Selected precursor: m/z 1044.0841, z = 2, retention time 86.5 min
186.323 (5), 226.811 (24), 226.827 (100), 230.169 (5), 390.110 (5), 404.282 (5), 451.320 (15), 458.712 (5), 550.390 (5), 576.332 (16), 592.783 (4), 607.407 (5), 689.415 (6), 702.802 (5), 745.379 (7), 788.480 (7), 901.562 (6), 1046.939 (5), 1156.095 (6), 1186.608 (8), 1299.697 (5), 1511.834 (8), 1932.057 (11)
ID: [+304.2071]-VGDIVIFN[-17.0265]DGYGVK[+304.2071] (70%)
Assigned peaks: y1+ (451.320) | y2+ (550.390) | y3+ (607.407) | y8+ (1186.608) | y9+ (1299.697) | y11+ (1511.834) | b1+ (404.282) | b3+ (576.332) | b4+ (689.415) | b5+ (788.480) | b6+ (901.562)

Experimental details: The sample was digested using trypsin. The measurements were made on Orbitrap Fusion Lumos.